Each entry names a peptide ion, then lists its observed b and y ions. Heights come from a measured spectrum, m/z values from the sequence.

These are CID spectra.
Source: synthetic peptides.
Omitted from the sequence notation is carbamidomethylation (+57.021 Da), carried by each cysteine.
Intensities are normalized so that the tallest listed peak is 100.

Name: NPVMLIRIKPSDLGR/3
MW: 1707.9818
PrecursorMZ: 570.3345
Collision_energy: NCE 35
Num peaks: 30
175.12 2 y1
212.10 4 b2
311.17 10 b3
322.67 10 y6^2
345.22 19 y3
386.72 2 y7^2
412.74 6 b7^2
442.21 5 b4
443.26 1 y8^2
460.25 5 y4
469.29 2 b8^2
521.31 5 y9^2
533.33 9 b9^2
547.28 6 y5
555.30 10 b5
577.85 6 y10^2
625.38 5 b11^2
634.40 35 y11^2
644.34 67 y6
668.38 2 b6
682.89 11 b12^2
699.92 100 y12^2
749.45 19 y13^2
767.94 3 b14^2
772.43 3 y7
797.98 4 y14^2
824.48 4 b7
885.52 2 y8
937.57 9 b8
1065.66 3 b9

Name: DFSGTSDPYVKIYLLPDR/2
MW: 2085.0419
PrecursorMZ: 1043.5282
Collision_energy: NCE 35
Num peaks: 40
350.13 2 b3
387.20 25 y3
500.28 22 y4
508.20 9 b5
558.84 5 y9^2
595.24 5 b6
599.27 2 b11^2
613.37 18 y5
640.37 4 y10^2
655.82 6 b12^2
688.90 21 y11^2
710.26 22 b7
737.35 2 b13^2
746.41 6 y12^2
776.43 61 y6
789.93 6 y13^2
793.89 2 b14^2
807.32 5 b8
840.45 10 y14^2
850.43 4 b15^2
868.96 8 y15^2
889.51 41 y7
898.96 8 b16^2
956.47 6 b17^2
970.38 16 b9
986.01 14 y17^2
1017.61 54 y8
1069.45 16 b10
1116.68 12 y9
1197.54 2 b11
1279.74 2 y10
1310.63 12 b12
1376.79 100 y11
1473.69 2 b13
1491.82 9 y12
1578.85 5 y13
1586.77 5 b14
1699.86 5 b15
1736.92 1 y15
1823.95 2 y16

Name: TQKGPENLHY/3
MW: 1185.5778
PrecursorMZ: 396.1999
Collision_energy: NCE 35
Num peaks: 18
182.08 15 y1
230.11 16 b2
256.64 2 b5^2
273.64 1 y4^2
319.14 5 y2
321.17 6 b6^2
358.21 1 b3
378.19 15 b7^2
386.68 9 y6^2
415.23 10 b4
432.22 4 y3
479.24 100 y8^2
503.26 20 b9^2
512.28 10 b5
543.27 25 y9^2
546.27 17 y4
675.31 2 y5
829.38 4 y7

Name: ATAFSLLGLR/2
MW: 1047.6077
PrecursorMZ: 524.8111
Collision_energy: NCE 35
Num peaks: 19
173.09 6 b2
175.12 9 y1
244.13 7 b3
288.20 23 y2
345.22 100 y3
391.20 17 b4
403.25 3 y7^2
438.77 28 y8^2
458.31 48 y4
478.23 13 b5
489.29 12 y9^2
571.39 26 y5
591.31 24 b6
658.42 60 y6
704.40 52 b7
761.42 12 b8
805.49 48 y7
874.50 15 b9
876.53 54 y8

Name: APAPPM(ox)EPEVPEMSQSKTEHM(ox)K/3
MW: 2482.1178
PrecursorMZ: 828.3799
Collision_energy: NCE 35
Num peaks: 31
294.15 2 y2
337.19 3 b4
431.21 3 y3
502.75 3 y8^2
560.25 5 y4
581.28 2 b6
611.78 6 y10^2
661.30 8 y5
676.30 3 y11^2
710.32 5 b7
724.83 11 y12^2
774.36 12 y13^2
789.39 6 y6
807.37 100 b8
876.42 5 y7
887.41 15 y15^2
936.41 3 b9
951.93 8 y16^2
962.44 5 b18^2
1004.48 3 y8
1025.45 3 y17^2
1026.97 5 b19^2
1035.48 12 b10
1073.98 29 y18^2
1091.52 5 y9
1095.50 8 b20^2
1122.50 24 y19^2
1158.02 14 y20^2
1169.01 5 b21^2
1261.58 6 b12
1448.65 3 y12

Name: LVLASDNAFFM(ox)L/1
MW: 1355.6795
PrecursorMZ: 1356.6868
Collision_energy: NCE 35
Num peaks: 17
397.28 1 b4
426.21 5 y3
484.31 4 b5
573.27 8 y4
599.34 4 b6
644.31 6 y5
713.38 7 b7
758.35 17 y6
784.42 35 b8
873.38 8 y7
931.49 59 b9
960.41 30 y8
1031.45 34 y9
1078.56 78 b10
1144.53 72 y10
1225.59 100 b11
1243.60 11 y11

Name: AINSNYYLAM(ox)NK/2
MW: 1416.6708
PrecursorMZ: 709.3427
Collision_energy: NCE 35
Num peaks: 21
261.16 14 y2
299.17 10 b3
386.20 5 b4
408.19 59 y3
479.23 100 y4
500.25 12 b5
516.74 2 y8^2
592.31 62 y5
617.28 98 y10^2
663.31 39 b6
673.82 6 y11^2
755.38 98 y6
826.37 27 b7
918.44 60 y7
939.46 41 b8
1010.49 36 b9
1032.48 30 y8
1119.51 31 y9
1157.53 24 b10
1233.56 38 y10
1271.57 5 b11

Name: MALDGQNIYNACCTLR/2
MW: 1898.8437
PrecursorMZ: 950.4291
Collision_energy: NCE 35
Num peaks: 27
389.25 3 y3
431.20 4 b4
488.22 1 b5
549.28 11 y4
616.28 4 b6
709.31 30 y5
730.32 6 b7
735.33 2 y12^2
780.35 26 y6
792.85 4 y13^2
843.40 25 b8
849.39 16 y14^2
884.91 3 y15^2
894.39 47 y7
1006.47 11 b9
1057.46 100 y8
1120.51 7 b10
1170.54 21 y9
1191.55 12 b11
1284.58 31 y10
1351.58 5 b12
1412.64 4 y11
1469.66 18 y12
1511.61 2 b13
1584.69 5 y13
1612.66 2 b14
1725.74 5 b15

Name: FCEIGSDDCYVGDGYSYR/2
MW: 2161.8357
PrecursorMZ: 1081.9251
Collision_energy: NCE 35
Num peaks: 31
425.21 10 y3
437.15 12 b3
550.23 10 b4
588.28 6 y4
607.25 4 b5
620.26 4 y10^2
645.30 43 y5
677.77 2 y11^2
694.29 4 b6
735.29 2 y12^2
760.33 14 y6
817.35 100 y7
863.85 4 y15^2
916.42 33 y8
924.34 10 b8
928.38 10 y16^2
1008.39 4 y17^2
1239.51 18 y10
1247.43 14 b10
1346.50 33 b11
1354.54 18 y11
1403.52 4 b12
1469.56 18 y12
1518.55 16 b13
1556.60 14 y13
1613.62 47 y14
1726.70 14 y15
1738.64 4 b15
1825.67 4 b16
1855.74 4 y16
1988.73 4 b17

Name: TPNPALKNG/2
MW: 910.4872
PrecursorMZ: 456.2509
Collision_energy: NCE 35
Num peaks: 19
190.08 16 y2
199.11 50 b2
251.65 1 y5^2
300.18 23 y6^2
313.15 7 b3
318.18 24 y3
357.20 88 y7^2
361.71 3 b7^2
405.73 87 y8^2
410.20 21 b4
418.73 13 b8^2
431.26 17 y4
481.24 9 b5
502.30 12 y5
594.32 29 b6
599.35 100 y6
713.39 36 y7
722.42 45 b7
810.45 2 y8

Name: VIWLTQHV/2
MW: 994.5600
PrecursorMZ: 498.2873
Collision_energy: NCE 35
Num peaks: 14
213.16 29 b2
255.15 2 y2
383.20 15 y3
392.21 39 y6^2
399.24 20 b3
439.75 41 b7^2
448.75 11 y7^2
484.25 40 y4
512.32 10 b4
597.34 18 y5
613.37 5 b5
783.41 100 y6
878.49 10 b7
896.50 2 y7

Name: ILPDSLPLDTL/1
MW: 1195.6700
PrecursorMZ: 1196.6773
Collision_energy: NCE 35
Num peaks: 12
439.26 1 b4
526.29 3 b5
558.31 85 y5
639.37 17 b6
671.40 5 y6
736.42 2 b7
758.43 2 y7
849.51 5 b8
964.53 12 b9
970.51 100 y9
1065.58 20 b10
1083.59 2 y10

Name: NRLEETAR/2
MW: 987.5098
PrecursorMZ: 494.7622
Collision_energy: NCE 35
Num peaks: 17
175.12 40 y1
246.16 6 y2
271.15 23 b2
303.15 6 y5^2
347.20 70 y3
359.69 4 y6^2
372.19 6 b6^2
384.24 11 b3
407.71 9 b7^2
437.74 21 y7^2
476.25 100 y4
513.28 55 b4
605.29 43 y5
642.32 81 b5
718.37 83 y6
743.37 32 b6
814.41 57 b7